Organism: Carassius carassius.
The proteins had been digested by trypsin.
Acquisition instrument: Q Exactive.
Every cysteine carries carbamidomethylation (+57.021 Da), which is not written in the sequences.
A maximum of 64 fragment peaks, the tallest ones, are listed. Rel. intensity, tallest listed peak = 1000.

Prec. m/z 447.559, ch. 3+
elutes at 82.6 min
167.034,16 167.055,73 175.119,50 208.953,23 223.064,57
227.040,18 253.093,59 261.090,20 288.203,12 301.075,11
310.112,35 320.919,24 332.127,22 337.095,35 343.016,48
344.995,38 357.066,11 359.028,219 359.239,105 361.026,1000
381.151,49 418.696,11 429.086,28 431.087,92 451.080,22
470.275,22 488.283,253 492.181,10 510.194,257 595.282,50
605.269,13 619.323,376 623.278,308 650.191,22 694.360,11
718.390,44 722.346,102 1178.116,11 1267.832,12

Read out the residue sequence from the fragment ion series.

In neutral form, the 3+ precursor at m/z 447.559 has a mass of 1339.655 Da.

y ladder, read from the C-terminal end, beginning with water plus a proton (19.018):
y1 175.119: +156.101 = R
y2 288.203: +113.084 = L/I
y3 359.239: +71.036 = A
y4 488.283: +129.044 = E
y5 619.323: +131.040 = M
y6 718.390: +99.067 = V
Step from the final y ion to the whole peptide (MH+): 622.27 = residues left unassigned

b-ion ladder, read starting at the N-terminus, from a single proton (1.007):
b2 253.093: +252.086 = a gap that fits D + H (order open)
b3 310.112: +57.019 = G
b4 381.151: +71.039 = A
b5 510.194: +129.043 = E
b6 623.278: +113.084 = L/I
b7 722.346: +99.068 = V

Combined: [252.086]GAELVMEALR. These steps give only the mass of each gap. Mass does not tell L from I, so L stands for either.

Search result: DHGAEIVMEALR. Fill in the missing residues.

The gap of 252.086 is DH, calculated 252.086.
Total: 1339.655 Da calculated, 1339.655 Da from the precursor.

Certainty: near certain, 99%
Peak identities: 175.12 -> y1, 253.09 -> b2, 261.09 -> ME internal, 288.20 -> y2, 310.11 -> b3, 332.13 -> MEA internal, 359.24 -> y3, 381.15 -> b4, 470.28 -> y4-H2O, 488.28 -> y4, 492.18 -> b5-H2O, 510.19 -> b5, 595.28 -> a6, 605.27 -> b6-H2O, 619.32 -> y5, 623.28 -> b6, 718.39 -> y6, 722.35 -> b7